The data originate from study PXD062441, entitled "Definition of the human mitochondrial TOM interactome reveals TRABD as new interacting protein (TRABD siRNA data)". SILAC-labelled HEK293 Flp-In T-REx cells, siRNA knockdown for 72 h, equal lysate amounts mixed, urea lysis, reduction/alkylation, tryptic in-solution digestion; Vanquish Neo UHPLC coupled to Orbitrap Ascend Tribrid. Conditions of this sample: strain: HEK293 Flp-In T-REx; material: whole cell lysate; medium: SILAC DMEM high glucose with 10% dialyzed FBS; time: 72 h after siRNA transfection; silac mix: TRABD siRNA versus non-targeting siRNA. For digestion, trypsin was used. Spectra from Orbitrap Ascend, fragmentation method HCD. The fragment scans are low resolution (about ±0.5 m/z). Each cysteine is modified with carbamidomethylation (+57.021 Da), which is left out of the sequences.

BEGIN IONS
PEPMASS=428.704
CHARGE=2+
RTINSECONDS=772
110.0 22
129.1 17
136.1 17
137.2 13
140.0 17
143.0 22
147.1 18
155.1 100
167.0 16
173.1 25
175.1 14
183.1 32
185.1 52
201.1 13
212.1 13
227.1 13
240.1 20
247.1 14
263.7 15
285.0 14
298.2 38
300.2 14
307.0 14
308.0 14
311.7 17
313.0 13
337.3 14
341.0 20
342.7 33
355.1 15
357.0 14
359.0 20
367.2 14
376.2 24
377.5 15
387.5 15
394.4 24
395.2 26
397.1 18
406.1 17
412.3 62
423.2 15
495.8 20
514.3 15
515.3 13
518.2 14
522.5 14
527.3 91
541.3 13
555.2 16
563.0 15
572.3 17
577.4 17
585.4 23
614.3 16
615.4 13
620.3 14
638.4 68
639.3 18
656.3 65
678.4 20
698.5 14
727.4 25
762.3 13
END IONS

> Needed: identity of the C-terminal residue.
R, that is, arginine.

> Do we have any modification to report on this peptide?
Yes, modified as follows: a heavy SILAC label on R7.

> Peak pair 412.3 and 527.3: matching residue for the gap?
The step is 115.0; aspartate (D) has residue mass 115.0 and matches it.

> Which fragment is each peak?
173.1 a2
183.1 b2-H2O
185.1 y1
201.1 b2
298.2 y2
395.2 y3-NH3
412.3 y3
527.3 y4
656.3 y5
727.4 y6

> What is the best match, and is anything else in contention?
EAEDNIR[+10.0083] 0.99